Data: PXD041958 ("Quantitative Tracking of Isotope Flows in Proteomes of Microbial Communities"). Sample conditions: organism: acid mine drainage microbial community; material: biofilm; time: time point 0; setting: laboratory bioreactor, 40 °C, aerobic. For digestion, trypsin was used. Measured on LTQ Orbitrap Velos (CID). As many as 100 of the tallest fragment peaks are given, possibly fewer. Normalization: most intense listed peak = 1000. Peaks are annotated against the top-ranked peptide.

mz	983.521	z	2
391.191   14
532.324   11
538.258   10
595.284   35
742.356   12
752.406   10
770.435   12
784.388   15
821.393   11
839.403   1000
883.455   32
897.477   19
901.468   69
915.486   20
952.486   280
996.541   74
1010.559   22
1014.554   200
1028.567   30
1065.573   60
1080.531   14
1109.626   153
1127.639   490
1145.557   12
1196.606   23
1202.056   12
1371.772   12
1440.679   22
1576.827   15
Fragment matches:
* 391.191 = y3
* 538.258 = y4
* 595.284 = y5
* 742.356 = y6
* 770.435 = b7
* 821.393 = y7-18
* 839.403 = y7
* 883.455 = b8-18
* 901.468 = b8
* 952.486 = y8
* 996.541 = b9-18
* 1014.554 = b9
* 1065.573 = y9
* 1109.626 = b10-18
* 1127.639 = b10
* 1196.606 = y10
* 1371.772 = b12
* 1440.679 = y12
Top hit: VLTLVDEMLLPFGFTN[Deamidated]R (high)
Elemental formula: C91H144N20O26S
Calculated mass: 1965.0281 Da
Matched intensity: 93%
Cleavages seen: 9 of 16